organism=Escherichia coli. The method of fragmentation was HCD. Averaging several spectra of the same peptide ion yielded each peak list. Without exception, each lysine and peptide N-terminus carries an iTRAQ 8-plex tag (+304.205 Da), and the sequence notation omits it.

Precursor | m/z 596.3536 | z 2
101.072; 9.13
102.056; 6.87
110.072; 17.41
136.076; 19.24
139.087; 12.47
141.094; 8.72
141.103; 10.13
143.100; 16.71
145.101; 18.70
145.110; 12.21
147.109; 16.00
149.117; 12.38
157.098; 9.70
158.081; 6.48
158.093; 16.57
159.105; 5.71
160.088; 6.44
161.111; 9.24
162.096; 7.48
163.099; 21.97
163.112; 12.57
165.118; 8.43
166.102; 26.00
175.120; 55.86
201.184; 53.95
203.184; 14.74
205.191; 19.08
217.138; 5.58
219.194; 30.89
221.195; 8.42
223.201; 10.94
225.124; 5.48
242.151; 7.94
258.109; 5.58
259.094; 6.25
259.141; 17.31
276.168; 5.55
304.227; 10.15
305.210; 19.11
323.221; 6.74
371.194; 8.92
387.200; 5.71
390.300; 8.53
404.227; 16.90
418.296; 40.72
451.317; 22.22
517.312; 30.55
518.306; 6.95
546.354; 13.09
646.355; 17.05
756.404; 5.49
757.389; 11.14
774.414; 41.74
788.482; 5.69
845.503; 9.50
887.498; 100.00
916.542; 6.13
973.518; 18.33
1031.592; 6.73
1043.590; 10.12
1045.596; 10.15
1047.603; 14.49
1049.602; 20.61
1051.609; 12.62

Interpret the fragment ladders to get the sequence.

The precursor sits at m/z 596.3536 with charge 2+, so the neutral mass is 1190.693 Da.

In the y series, reading runs from the C-terminus and begins at water plus a proton (19.018):
y1 175.120: +156.102 = R
y2 276.168: +101.048 = T
y 404.227: +128.059 = possibly Q, or A + G (order not shown)
y 517.312: +113.085 = L/I
y 646.355: +129.043 = E
y 774.414: +128.059 = Q
Last y ion to whole peptide (MH+): 417.29 = L/I with the terminal +304.21

b series, read from the N-terminus, starting from a proton (1.007):
b1 418.296: +417.289 = L/I with the terminal +304.21
b2 546.354: +128.058 = Q
b4 788.482: +242.128 = possibly E + L/I (order not shown)
b5 845.503: +57.021 = G
b6 916.542: +71.039 = A
From the last b ion to the whole peptide (MH+ - H2O): 257.15 = possibly R + T (order not shown)

So the match is LQELGATR, and its mass works out to 1190.693 Da. Telling L from I takes more than these masses.

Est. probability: 0.99
Ion assignments:
101.072,Q immonium
102.056,E immonium
158.093,y1-NH3
175.120,y1
242.151,LGA internal
259.141,y2-NH3
276.168,y2
305.210,whole tag
371.194,QEL internal
387.200,y4-NH3
390.300,a1
404.227,y4
418.296,b1
517.312,y5
518.306,y5 M+1
546.354,b2
646.355,y6
756.404,y7-H2O
757.389,y7-NH3
774.414,y7
788.482,b4
845.503,b5
916.542,b6